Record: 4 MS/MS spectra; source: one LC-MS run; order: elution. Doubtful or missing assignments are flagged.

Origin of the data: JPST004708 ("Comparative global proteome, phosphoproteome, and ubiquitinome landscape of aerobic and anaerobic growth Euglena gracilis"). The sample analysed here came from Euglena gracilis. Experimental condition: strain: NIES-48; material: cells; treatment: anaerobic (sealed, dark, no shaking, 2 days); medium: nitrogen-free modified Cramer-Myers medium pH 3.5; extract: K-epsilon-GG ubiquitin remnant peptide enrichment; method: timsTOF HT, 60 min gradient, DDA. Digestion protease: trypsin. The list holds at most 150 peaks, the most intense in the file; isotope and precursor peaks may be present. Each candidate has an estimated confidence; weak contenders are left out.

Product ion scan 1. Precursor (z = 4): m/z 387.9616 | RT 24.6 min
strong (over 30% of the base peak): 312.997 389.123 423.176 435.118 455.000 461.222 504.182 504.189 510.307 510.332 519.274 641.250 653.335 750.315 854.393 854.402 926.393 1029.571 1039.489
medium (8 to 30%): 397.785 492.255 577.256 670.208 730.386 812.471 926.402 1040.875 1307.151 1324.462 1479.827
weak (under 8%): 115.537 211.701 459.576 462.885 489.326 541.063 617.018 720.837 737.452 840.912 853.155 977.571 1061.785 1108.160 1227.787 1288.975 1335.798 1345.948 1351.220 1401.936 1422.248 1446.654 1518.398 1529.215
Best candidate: ERHPGSFDIIHLK (45%)
Neutral mass: 1547.817 Da
Peak identities: 510.332 (y4), 1029.571 (y9), 926.402 (b8), 1039.489 (b9)

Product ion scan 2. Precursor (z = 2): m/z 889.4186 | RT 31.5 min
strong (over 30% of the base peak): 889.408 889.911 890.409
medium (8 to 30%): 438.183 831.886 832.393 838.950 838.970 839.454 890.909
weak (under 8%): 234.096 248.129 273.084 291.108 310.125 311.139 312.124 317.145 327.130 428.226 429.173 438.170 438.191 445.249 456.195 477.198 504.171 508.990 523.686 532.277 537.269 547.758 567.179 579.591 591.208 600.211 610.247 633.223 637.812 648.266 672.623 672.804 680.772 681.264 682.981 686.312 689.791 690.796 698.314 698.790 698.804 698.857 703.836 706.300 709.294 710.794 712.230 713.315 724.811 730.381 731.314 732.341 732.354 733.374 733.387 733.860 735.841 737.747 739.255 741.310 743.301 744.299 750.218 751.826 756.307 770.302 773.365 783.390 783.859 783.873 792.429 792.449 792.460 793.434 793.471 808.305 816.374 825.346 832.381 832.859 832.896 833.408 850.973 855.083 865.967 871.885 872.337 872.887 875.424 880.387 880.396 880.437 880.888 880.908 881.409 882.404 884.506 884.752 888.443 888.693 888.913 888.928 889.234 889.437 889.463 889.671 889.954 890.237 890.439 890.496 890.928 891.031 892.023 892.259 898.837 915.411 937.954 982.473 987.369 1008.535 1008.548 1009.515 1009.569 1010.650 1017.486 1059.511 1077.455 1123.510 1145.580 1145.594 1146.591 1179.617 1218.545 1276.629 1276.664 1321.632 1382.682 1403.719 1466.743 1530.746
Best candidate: DPYQEHTDFLSQGLK (75%)
Neutral mass: 1776.823 Da
Peak identities: 792.460 (y7), 1008.535 (y9), 1145.594 (y10), 637.812 (y11^2+), 783.390 (y13^2+), 831.886 (y14^2+), 770.302 (b6), 731.314 (b12^2+), 816.374 (b14^2+), 445.249 (y8-18^2+), 880.437 (prec-18^2+), 880.888 (prec-17^2+), 832.381 (y14^2+ iso1), 832.393 (y14^2+ iso1), 832.896 (y14^2+ iso2), 833.408 (y14^2+ iso3), 1146.591 (y10 iso1)

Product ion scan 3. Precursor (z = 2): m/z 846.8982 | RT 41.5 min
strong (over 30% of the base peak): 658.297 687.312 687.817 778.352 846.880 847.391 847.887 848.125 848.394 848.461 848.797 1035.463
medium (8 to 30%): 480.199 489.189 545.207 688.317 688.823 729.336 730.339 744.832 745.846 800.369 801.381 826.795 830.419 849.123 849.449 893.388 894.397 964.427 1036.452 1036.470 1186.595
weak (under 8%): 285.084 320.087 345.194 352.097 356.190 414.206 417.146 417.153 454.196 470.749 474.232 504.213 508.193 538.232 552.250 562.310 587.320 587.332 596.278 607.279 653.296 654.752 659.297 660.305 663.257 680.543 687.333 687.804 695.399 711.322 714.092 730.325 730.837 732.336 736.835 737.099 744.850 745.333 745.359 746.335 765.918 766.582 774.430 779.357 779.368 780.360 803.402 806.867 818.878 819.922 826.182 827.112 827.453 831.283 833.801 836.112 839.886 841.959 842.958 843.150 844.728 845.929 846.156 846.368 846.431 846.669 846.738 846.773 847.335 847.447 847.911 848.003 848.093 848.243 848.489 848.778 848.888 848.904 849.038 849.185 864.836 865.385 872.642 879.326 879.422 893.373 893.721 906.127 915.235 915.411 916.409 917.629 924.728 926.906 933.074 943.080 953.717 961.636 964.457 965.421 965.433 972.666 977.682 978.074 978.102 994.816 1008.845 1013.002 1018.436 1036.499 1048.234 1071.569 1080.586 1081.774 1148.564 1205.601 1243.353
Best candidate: GFDPAGLAADPETFER (90%)
Molecular formula: C75H109N19O26; Backbone bonds with an ion: 9 of 15; Neutral mass: 1691.782 Da
Peak identities: 552.250 (y4), 778.352 (y6), 893.388 (y7), 964.427 (y8), 1035.463 (y9), 1148.564 (y10), 1205.601 (y11), 687.333 (y13^2+), 744.850 (y14^2+), 658.297 (b7), 729.336 (b8), 800.369 (b9), 915.411 (b10), 1018.436 (y9-17), 711.322 (b8-18), 846.880 (prec^2+), 659.297 (b7 iso1), 730.339 (b8 iso1), 745.359 (y14^2+ iso1), 779.357 (y6 iso1), 779.368 (y6 iso1), 780.360 (y6 iso2), 894.397 (y7 iso1), 965.421 (y8 iso1), 965.433 (y8 iso1), 1036.452 (y9 iso1), 1036.470 (y9 iso1)

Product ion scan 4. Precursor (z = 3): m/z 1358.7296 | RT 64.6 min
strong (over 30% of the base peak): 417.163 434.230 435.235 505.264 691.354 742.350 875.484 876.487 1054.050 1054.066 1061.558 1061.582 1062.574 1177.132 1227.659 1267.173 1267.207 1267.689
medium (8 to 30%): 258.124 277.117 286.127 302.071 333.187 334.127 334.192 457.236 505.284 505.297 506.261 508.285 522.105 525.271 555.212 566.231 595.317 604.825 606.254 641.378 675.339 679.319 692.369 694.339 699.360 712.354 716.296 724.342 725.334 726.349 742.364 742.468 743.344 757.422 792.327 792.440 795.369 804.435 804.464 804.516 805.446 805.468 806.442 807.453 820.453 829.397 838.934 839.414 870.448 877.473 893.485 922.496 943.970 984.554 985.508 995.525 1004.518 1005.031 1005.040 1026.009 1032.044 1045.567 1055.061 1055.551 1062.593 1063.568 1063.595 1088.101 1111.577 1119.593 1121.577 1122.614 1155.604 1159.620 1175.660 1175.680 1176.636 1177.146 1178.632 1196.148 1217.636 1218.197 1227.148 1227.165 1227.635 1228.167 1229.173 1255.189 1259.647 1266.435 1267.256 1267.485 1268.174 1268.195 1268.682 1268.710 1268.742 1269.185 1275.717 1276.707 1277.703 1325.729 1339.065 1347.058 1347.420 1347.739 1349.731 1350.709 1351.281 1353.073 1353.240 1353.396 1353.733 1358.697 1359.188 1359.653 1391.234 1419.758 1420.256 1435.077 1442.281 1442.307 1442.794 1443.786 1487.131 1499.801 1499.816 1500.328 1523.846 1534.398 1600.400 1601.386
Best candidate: LNGEGTGLPLGINDPILFWVMLTVFTTIWALWATSVK (90%)
Molecular formula: C195H297N43O50S; Backbone bonds with an ion: 12 of 36; Neutral mass: 4073.167 Da
Peak identities: 505.284 (y5), 691.354 (y6), 804.464 (y7), 875.484 (y8), 1061.582 (y9), 1275.717 (y11), 1523.846 (y13), 984.554 (y17^2+), 1419.758 (y24^2+), 742.364 (b8), 839.414 (b9), 1122.614 (b12), 1353.240 (y23-18^2+), 724.342 (b8-18), 725.334 (b8-17), 1353.073 (prec-17^3+), 692.369 (y6 iso1), 726.349 (b8-17 iso1), 805.468 (y7 iso1), 876.487 (y8 iso1), 1062.574 (y9 iso1), 1062.593 (y9 iso1), 1063.568 (y9 iso2), 1063.595 (y9 iso2), 1276.707 (y11 iso1), 1277.703 (y11 iso2), 1353.396 (prec-17^3+ iso1), 1353.733 (prec-17^3+ iso2), 1420.256 (y24^2+ iso1)